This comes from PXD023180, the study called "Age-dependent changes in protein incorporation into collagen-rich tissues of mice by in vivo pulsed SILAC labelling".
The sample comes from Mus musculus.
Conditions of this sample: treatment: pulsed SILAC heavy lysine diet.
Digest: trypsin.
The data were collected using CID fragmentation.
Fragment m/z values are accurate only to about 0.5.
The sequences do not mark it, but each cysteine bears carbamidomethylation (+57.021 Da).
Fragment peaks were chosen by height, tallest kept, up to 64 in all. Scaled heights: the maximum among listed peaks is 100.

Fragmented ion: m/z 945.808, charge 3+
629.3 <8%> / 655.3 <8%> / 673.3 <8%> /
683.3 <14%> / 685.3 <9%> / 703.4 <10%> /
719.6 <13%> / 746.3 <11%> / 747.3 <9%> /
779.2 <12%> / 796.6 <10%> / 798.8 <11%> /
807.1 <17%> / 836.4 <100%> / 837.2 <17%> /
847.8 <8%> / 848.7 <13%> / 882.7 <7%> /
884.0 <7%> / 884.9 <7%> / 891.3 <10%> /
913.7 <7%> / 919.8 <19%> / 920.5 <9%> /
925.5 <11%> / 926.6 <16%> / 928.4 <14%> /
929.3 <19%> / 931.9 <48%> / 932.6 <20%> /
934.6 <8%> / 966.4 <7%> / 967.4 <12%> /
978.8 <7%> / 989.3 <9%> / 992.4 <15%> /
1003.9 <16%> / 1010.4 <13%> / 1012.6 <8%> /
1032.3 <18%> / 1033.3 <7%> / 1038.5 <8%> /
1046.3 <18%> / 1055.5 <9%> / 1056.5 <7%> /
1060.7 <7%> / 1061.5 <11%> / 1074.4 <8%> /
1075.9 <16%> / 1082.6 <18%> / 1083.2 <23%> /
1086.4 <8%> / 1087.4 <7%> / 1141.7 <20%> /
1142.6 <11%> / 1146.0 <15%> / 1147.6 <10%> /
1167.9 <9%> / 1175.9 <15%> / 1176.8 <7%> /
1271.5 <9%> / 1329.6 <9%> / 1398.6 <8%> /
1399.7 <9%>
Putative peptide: [Carbamyl]-NGDRGETGPAGPAGPIGPAGARGPAGPQGPR (confidence 0.30) / something unlisted (confidence 0.70)
Peak annotations: 673.3 y15++, 779.2 y8+, 807.1 y18++, 836.4 y9+, 891.3 y20++, 919.8 y21++, 992.4 y10+, 1003.9 y23++, 1032.3 y24++, 1055.5 b11+, 1056.5 b11+ iso1, 1082.6 y25++, 1141.7 b26++, 1175.9 y27++, 1271.5 y14-NH3+